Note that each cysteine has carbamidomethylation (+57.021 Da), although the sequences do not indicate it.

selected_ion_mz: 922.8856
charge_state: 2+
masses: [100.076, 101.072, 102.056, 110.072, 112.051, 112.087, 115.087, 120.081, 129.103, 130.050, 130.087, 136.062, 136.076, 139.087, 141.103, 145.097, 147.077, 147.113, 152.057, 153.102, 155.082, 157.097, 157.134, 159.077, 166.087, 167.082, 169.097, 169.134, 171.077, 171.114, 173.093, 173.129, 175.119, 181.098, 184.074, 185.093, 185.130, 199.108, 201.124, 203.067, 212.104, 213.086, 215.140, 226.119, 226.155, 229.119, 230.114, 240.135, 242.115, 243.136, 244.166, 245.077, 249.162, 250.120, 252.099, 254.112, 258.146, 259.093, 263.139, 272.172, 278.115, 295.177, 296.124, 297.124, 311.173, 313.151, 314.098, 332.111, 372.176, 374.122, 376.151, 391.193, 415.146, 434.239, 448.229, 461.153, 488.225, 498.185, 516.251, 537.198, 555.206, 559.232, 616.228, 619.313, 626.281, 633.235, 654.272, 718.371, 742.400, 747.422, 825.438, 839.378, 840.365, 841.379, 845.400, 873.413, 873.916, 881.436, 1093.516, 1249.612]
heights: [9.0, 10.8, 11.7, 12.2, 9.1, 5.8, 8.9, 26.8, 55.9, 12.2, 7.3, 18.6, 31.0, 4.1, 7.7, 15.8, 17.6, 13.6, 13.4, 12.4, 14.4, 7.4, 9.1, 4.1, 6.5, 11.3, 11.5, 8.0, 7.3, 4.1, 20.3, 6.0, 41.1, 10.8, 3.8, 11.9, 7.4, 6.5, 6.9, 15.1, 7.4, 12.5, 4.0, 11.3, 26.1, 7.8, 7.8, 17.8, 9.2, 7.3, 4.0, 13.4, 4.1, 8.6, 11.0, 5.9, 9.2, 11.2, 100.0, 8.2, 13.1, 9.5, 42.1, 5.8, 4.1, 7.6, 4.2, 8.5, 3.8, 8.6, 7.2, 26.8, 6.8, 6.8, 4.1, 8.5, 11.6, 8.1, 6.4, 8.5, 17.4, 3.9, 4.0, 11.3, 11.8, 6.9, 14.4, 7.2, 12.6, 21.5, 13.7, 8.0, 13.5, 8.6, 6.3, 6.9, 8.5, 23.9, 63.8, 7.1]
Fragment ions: 175.12 (y1), 391.19 (y3), 718.37 (y6), 881.44 (y7), 1093.52 (y9), 1249.61 (y11), 181.10 (b2-H3PO4), 296.12 (b3-H3PO4), 498.19 (b5-H3PO4), 555.21 (b6-H3PO4), 654.27 (b7-H3PO4), 314.10 (internal DSE-H2O), 332.11 (internal DSE), 376.15 (internal PDY), 415.15 (internal PDSD), 102.06 (immonium E), 112.09 (immonium R-NH3), 136.08 (immonium Y), 297.12 (b3-H3PO4 isotope)
Top hit: T(+79.97)PDSDGVPDYVLDSER
Certainty: 0.85
Other contenders: TPDS(+79.97)DGVPDYVLDSER 0.15
Precursor neutral mass: 1843.757 Da

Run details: Derived from Neurospora crassa. The study asks how Neurospora crassa changes protein phosphorylation in the first minutes after sensing plant cell wall-related sugars. Sucrose-grown wild-type mycelium was starved briefly, then shifted for 2 min to D-galacturonic acid plus L-rhamnose, D-glucose, D-xylose, cellobiose or glucomannodextrins, or kept for 1 h without carbon, with 4 biological replicates. Global proteome and IMAC-enriched phosphoproteome were measured label-free. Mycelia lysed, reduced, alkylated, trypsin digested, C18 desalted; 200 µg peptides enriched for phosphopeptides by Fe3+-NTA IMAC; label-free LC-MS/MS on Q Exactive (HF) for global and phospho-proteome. Experimental condition: strain: FGSC 2489; genotype: wild type; medium: Vogel's salts, pre-grown on 2% sucrose; treatment: cellobiose; dose: 0.5%; time: 2 minute; extract: IMAC phosphopeptide enrichment.